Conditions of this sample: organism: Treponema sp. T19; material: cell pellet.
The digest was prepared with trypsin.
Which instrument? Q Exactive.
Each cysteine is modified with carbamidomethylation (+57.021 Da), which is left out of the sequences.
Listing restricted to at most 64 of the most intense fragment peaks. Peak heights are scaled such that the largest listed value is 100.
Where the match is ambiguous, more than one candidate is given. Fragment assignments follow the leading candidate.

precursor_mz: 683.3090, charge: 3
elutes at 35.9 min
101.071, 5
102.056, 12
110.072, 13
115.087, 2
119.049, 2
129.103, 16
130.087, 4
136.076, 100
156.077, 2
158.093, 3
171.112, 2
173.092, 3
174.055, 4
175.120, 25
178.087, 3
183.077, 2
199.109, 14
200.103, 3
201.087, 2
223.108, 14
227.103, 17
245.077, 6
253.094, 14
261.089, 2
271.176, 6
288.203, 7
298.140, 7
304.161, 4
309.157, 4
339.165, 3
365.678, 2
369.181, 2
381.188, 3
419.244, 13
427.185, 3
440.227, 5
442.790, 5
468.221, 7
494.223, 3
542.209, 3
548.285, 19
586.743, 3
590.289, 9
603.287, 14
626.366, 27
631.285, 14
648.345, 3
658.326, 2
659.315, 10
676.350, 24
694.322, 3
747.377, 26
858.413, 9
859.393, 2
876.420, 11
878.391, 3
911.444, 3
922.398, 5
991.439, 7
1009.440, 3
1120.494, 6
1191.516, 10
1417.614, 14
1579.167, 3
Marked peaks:
- 175.120: y1+
- 288.203: y2+
- 419.244: y3+
- 548.285: y4+
- 676.350: y5+
- 747.377: y6+
- 876.420: y7+
- 991.439: y8+
- 1120.494: y9+
- 1191.516: y10+
- 1417.614: y12+
- 494.223: b4+
- 631.285: b5+
- 586.743: b10++
- 158.093: y1-NH3+
- 271.176: y2-NH3+
- 658.326: y5-H2O+
- 659.315: y5-NH3+
- 365.678: y6-NH3++
- 858.413: y7-H2O+
- 859.393: y7-NH3+
- 223.108: a2+
- 603.287: a5+
- 173.092: internal-EA-CO
- 183.077: internal-EA-H2O
- 199.109: internal-PE-CO
- 200.103: internal-AQ
- 201.087: internal-EA
- 227.103: internal-PE
- 245.077: internal-ED
- 253.094: internal-DH
- 261.089: internal-EM
- 298.140: internal-PEA
- 381.188: internal-KDH
- 427.185: internal-PEAE
- 468.221: internal-SKDH
- 542.209: internal-PEAED
- 101.071: immonium Q
- 102.056: immonium E
- 110.072: immonium H
- 136.076: immonium Y
First choice: YSKDHPEAEDEAQEMLR (99%)
Chemical formula: C85H130N24O33S; Theoretical neutral mass: 2046.8953 Da; Intensity explained: 80%; Bond coverage: 12 of 16; From protein: Arginine--tRNA ligase (argS, A0AA87TEW0); Position in protein: 213-229